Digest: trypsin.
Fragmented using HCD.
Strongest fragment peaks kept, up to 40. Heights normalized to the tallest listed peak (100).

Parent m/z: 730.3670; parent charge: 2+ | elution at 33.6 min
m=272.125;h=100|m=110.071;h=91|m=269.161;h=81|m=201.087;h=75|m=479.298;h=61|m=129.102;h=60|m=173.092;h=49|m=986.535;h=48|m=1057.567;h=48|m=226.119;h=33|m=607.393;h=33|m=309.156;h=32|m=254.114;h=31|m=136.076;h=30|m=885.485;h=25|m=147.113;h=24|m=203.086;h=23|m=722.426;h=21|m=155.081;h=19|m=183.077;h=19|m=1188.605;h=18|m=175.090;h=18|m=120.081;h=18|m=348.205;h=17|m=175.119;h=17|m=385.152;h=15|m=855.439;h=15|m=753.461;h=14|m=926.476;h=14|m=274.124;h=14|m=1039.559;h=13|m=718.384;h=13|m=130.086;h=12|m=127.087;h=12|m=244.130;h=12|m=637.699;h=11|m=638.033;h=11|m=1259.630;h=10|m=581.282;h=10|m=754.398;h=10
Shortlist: {"EAAMATYDKPIHI": 0.99}
Chemical formula: C65H102N16O20S
Theoretical neutral mass: 1458.7177 Da
Cleavages seen: 9 of 12
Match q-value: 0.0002
Explained peaks:
m=272.125;h=100 b(3)|m=110.071;h=91 Imm-H|m=269.161;h=81 y(2)|m=201.087;h=75 b(2)|m=479.298;h=61 y(4)|m=129.102;h=60 unknown|m=173.092;h=49 a(2)|m=986.535;h=48 y(8)|m=1057.567;h=48 y(9)|m=226.119;h=33 unknown|m=607.393;h=33 y(5)|m=309.156;h=32 unknown|m=254.114;h=31 b(3)-18|m=136.076;h=30 Imm-Y|m=885.485;h=25 y(7)|m=147.113;h=24 unknown|m=203.086;h=23 int AM|m=722.426;h=21 y(6)|m=155.081;h=19 unknown|m=183.077;h=19 b(2)-18|m=1188.605;h=18 y(10)|m=175.090;h=18 int AM-28|m=120.081;h=18 unknown|m=348.205;h=17 int PIH|m=175.119;h=17 unknown|m=385.152;h=15 b(4)-18|m=855.439;h=15 unknown|m=753.461;h=14 unknown|m=926.476;h=14 unknown|m=274.124;h=14 int AAM|m=1039.559;h=13 y(9)-18|m=718.384;h=13 unknown|m=130.086;h=12 unknown|m=127.087;h=12 unknown|m=244.130;h=12 a(3)|m=637.699;h=11 unknown|m=638.033;h=11 unknown|m=1259.630;h=10 unknown|m=581.282;h=10 unknown|m=754.398;h=10 unknown